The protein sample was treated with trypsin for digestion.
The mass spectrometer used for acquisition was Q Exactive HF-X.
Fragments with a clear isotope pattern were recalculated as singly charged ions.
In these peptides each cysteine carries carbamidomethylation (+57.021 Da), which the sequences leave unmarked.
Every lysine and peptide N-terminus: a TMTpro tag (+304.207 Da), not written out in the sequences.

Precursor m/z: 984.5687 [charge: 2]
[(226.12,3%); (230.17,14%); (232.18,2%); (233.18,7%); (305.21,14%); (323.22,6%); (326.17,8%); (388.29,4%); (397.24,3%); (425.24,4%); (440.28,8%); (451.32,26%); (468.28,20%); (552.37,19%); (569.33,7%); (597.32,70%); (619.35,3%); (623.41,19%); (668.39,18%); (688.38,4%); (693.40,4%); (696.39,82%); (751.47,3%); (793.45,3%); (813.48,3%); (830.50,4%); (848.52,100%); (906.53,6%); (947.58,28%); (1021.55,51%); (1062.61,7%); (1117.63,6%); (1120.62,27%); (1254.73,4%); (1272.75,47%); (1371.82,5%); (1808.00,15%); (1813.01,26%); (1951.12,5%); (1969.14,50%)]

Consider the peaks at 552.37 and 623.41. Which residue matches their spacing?
Here the gap is 71.04, a match for alanine (A) with its residue mass of 71.04.

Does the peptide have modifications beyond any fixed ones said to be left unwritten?
The answer is no.

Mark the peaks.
{"y1 +K": 451.32, "y2 +T": 552.37, "y3 +A": 623.41, "y4 +Q": 751.47, "y5 +P": 848.52, "y6 +V": 947.58, "y7 +D": 1062.61, "y9 +PL": 1272.75, "y10 +V": 1371.82, "b1 +Y": 468.28, "b2 +E": 597.32, "b3 +V": 696.39, "b4 +P": 793.45, "b5 +L": 906.53, "b6 +D": 1021.55, "b7 +V": 1120.62, "y5-H2O": 830.50, "y9-H2O": 1254.73, "a1": 440.28, "a2": 569.33, "a3": 668.39, "internal PQ": 226.12, "internal EVP": 326.17, "internal VPLD": 425.24, "cleaved tag": 305.21}

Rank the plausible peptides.
YEVPLDVPQATK (confident, 99%)

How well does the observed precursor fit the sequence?
Compared with the calculated m/z (984.5685), the error amounts to +0.2 ppm.